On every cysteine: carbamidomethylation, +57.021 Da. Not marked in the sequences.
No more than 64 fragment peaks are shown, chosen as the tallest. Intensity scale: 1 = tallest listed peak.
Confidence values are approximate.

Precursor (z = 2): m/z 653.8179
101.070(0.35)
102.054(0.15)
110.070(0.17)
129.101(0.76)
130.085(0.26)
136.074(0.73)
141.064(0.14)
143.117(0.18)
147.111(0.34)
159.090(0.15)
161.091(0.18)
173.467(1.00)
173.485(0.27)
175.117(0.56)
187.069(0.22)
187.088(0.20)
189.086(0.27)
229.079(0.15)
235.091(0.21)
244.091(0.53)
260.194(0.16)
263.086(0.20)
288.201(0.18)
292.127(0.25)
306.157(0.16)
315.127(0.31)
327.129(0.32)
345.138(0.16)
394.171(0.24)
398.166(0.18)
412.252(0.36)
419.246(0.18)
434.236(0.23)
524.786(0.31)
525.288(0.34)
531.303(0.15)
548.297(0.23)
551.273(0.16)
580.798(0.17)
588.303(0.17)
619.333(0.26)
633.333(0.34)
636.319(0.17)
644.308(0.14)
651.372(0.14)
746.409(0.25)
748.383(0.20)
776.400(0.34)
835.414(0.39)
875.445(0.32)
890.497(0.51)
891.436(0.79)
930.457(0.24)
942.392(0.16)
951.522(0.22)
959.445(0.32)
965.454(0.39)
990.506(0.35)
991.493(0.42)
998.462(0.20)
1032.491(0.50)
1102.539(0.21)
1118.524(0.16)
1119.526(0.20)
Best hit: TSNEELAQTWK
Estimated confidence: 90%
Other contenders: none in contention
Molecular formula: C56H87N15O21; Theoretical neutral mass: 1305.6201 Da; Precursor mass error: +0.9 ppm; Explained intensity: 22%; Backbone bonds with an ion: 6 of 10; Observed mass: 1305.621 Da
Ions assigned:
101.070(0.35) Imm-Q
102.054(0.15) Imm-E
110.070(0.17) ?
129.101(0.76) y(1)-18
130.085(0.26) y(1)-17
136.074(0.73) ?
141.064(0.14) ?
143.117(0.18) ?
147.111(0.34) y(1)
159.090(0.15) Imm-W
161.091(0.18) a(2)
173.467(1.00) ?
173.485(0.27) ?
175.117(0.56) ?
187.069(0.22) ?
187.088(0.20) ?
189.086(0.27) b(2)
229.079(0.15) ?
235.091(0.21) ?
244.091(0.53) ?
260.194(0.16) ?
263.086(0.20) ?
288.201(0.18) ?
292.127(0.25) ?
306.157(0.16) ?
315.127(0.31) ?
327.129(0.32) ?
345.138(0.16) ?
394.171(0.24) ?
398.166(0.18) ?
412.252(0.36) ?
419.246(0.18) ?
434.236(0.23) y(3)
524.786(0.31) ?
525.288(0.34) ?
531.303(0.15) ?
548.297(0.23) ?
551.273(0.16) y(9)-17^2
580.798(0.17) ?
588.303(0.17) ?
619.333(0.26) ?
633.333(0.34) y(5)
636.319(0.17) ?
644.308(0.14) ?
651.372(0.14) ?
746.409(0.25) y(6)
748.383(0.20) ?
776.400(0.34) ?
835.414(0.39) ?
875.445(0.32) y(7)
890.497(0.51) ?
891.436(0.79) ?
930.457(0.24) ?
942.392(0.16) ?
951.522(0.22) ?
959.445(0.32) ?
965.454(0.39) ?
990.506(0.35) ?
991.493(0.42) ?
998.462(0.20) ?
1032.491(0.50) ?
1102.539(0.21) ?
1118.524(0.16) y(9)
1119.526(0.20) y(9) isotope

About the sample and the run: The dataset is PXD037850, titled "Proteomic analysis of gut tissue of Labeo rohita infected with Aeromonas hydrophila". Sample: Labeo rohita. Sample details: material: intestine tissue; treatment: vehicle (PBS injection); time: 48 hours post infection. Protease: trypsin. Spectra were recorded on Orbitrap Fusion using HCD fragmentation.